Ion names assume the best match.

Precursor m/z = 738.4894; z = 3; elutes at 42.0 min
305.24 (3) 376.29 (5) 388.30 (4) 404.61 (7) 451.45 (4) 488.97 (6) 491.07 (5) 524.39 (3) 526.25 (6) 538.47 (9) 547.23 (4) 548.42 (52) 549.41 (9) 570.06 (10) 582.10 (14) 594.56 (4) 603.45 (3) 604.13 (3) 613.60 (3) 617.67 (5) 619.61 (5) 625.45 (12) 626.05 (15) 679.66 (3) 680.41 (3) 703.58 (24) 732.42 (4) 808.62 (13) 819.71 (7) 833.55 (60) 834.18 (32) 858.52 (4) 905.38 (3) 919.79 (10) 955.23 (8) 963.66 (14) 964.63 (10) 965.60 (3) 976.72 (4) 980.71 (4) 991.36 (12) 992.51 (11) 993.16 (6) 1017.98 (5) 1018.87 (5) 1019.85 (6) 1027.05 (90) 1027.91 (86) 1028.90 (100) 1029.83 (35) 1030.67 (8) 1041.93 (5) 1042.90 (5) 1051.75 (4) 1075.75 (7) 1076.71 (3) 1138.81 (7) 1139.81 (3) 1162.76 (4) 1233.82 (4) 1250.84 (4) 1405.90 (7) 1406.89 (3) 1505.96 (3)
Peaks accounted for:
- 451.45: y1
- 548.42: y2
- 980.71: y3
- 491.07: y3(2+)
- 1051.75: y4
- 1138.81: y5
- 570.06: y5(2+)
- 619.61: y6(2+)
- 1405.90: y8
- 703.58: y8(2+)
- 919.79: y9(2+)
- 376.29: b1
- 808.62: b2
- 976.72: b4
- 488.97: b4(2+)
- 1075.75: b5
- 538.47: b5(2+)
- 1162.76: b6
- 582.10: b6(2+)
- 1233.82: b7
- 617.67: b7(2+)
- 833.55: b8(2+)
- 963.66: y3-17
- 549.41: y2 13C
- 964.63: y3-17 13C
- 1076.71: b5 13C
- 1139.81: y5 13C
- 1406.89: y8 13C
Peptide call: [TMTpro]-AK[TMTpro]PAVSAK[TMTpro]PK[TMTpro], secure, 99%
Modifications: a TMTpro tag on the N-terminus, a TMTpro tag on K2, a TMTpro tag on K8 and a TMTpro tag on K10
Backbone bonds with an ion: 8 of 9
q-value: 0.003
Neutral mass: 2212.446 Da
Residues the ladder does not order: P3-A4

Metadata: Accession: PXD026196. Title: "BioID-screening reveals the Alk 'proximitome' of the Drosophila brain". The sample originates from Drosophila melanogaster. The sample: material: larval brain; extract: streptavidin pull-down of biotinylated proteins. enzyme=trypsin. Tandem mass spectra were obtained on Orbitrap Fusion Lumos by means of CID fragmentation. MS2 resolution: low (0.5 m/z tolerance).